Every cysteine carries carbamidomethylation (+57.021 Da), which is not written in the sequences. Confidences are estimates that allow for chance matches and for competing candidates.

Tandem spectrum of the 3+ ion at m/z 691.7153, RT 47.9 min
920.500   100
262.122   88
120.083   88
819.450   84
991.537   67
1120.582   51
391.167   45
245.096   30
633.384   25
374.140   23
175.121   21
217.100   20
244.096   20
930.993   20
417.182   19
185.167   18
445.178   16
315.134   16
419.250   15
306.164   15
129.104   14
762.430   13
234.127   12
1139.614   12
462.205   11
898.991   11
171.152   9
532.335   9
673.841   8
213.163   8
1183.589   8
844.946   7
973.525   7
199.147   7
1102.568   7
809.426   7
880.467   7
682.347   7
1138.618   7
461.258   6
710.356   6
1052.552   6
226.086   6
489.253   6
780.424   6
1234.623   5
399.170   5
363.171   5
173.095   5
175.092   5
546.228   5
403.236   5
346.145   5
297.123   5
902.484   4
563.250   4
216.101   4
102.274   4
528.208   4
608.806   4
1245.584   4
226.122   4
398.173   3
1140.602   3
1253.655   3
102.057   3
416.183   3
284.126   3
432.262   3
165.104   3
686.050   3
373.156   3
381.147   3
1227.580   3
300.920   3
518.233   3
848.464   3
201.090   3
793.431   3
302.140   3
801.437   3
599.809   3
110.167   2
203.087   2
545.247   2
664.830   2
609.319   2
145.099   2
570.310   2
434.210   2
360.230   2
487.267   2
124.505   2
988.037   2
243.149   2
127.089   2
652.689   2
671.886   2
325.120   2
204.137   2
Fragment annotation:
m/z 175.121: y(1)
m/z 930.993: y(16)(2+)
m/z 185.167: a(2)
m/z 898.991: y(16)-CH4SO(2+)
m/z 213.163: b(2)
m/z 844.946: y(14)(2+)
m/z 880.467: y(15)(2+)
m/z 780.424: y(13)(2+)
m/z 403.236: y(3)
m/z 102.057: immonium E
m/z 848.464: y(15)-CH4SO(2+)
Likeliest peptide: VLTAENVM[+15.9949]IRPTTIDIDR, probability 0.90
PTMs: oxidation on M8; Explained intensity: 9%; Bond coverage: 6 of 17; Precursor neutral mass: 2072.124 Da; Residues the ladder does not order: V1-L2, N6-D15, I16-D17
Likely interfering peptide: FNEATGETLLMR [z=2] - b(2) 262.122, y(2) 306.164, b(3) 391.167, y(3) 419.250, b(4) 462.205, y(4) 532.335, b(5) 563.250, y(5) 633.384, y(6) 762.430, y(7) 819.450, y(8) 920.500, y(9) 991.537, y(10) 1120.582, y(11) 1234.623

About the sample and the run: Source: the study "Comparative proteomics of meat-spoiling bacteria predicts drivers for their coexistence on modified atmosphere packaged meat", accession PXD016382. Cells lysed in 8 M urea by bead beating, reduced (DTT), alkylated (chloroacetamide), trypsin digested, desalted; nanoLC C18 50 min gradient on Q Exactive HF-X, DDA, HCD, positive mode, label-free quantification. Cleaved with trypsin. Spectra were recorded on Q Exactive HF-X using HCD fragmentation.